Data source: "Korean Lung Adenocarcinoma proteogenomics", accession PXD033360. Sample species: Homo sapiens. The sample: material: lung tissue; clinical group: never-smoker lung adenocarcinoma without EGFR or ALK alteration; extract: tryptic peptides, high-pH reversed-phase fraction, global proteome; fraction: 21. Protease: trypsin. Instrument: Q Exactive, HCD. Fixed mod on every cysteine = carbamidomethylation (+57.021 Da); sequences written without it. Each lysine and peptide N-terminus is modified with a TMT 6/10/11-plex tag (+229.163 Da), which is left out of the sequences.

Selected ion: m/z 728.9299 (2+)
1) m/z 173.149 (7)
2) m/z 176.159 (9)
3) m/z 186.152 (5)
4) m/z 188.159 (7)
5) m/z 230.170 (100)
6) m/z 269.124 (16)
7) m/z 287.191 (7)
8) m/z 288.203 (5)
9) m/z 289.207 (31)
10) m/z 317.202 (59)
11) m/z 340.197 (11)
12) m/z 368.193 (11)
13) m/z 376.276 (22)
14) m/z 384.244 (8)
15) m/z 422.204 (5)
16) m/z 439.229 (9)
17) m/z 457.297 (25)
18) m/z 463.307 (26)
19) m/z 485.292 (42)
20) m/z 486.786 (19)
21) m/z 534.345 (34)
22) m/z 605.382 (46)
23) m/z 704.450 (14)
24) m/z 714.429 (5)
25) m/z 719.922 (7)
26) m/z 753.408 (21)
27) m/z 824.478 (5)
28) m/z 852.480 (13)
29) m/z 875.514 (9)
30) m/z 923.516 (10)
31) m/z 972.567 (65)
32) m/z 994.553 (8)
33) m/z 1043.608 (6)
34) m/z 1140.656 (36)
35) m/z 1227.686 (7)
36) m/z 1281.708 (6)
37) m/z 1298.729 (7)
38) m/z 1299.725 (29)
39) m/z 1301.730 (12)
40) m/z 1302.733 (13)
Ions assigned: 230.170: intact tag, 269.124: internal PGN, 289.207: a1, 317.202: b1, 368.193: internal PGNV, 376.276: y1, 439.229: internal PGNVA, 457.297: a3, 463.307: y2, 485.292: b3, 486.786: y8++, 534.345: y3, 605.382: y4, 704.450: y5, 719.922: precursor-H2O++, 753.408: b6, 824.478: a7, 852.480: b7, 875.514: y7, 923.516: b8, 972.567: y8, 994.553: b9, 1043.608: y9, 1140.656: y10
Peptide call: SPAPGNVAASK, almost certain, 99%
Mods: only the fixed ones | Formula: C58[13C]8H111N15[15N]2O19 | Precursor mass error: +0.1 ppm | Backbone bonds with an ion: 9 of 10 | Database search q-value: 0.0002 | From protein: Specifically androgen-regulated gene protein (SARG, Q9BW04) | Position in protein: 429-439 | Precursor neutral mass: 1455.845 Da